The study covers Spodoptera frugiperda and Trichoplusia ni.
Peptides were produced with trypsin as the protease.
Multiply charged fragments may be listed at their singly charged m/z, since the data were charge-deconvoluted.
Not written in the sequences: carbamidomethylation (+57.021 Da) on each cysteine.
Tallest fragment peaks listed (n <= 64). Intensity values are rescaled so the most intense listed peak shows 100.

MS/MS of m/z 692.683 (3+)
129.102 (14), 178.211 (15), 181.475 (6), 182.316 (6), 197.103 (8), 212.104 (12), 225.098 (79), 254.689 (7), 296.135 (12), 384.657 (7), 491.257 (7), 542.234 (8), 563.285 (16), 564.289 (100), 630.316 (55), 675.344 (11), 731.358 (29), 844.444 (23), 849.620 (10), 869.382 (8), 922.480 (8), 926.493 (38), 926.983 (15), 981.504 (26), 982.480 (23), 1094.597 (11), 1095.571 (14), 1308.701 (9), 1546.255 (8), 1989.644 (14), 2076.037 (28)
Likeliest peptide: SHATNQETILHLTPEQEK, probability 99%
Modifications: none; Theoretical neutral mass: 2075.0283 Da; Cleavages seen: 9 of 17; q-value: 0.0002; Source protein: Eukaryotic peptide chain release factor subunit 1 (LOC113505522, A0A7E5WTB6); Residues: 334-351; Organism: Trichoplusia ni; Stretches of unproven order: S1-H2, T4-E7, P14-K18
Fragment matches: 630.316 = y5, 731.358 = y6, 844.444 = y7, 981.504 = y8, 491.257 = y8(2+), 1094.597 = y9, 1308.701 = y11, 926.493 = y16(2+), 225.098 = b2, 296.135 = b3, 869.382 = b8, 129.102 = y1-H2O, 197.103 = a2, 2076.037 = precursor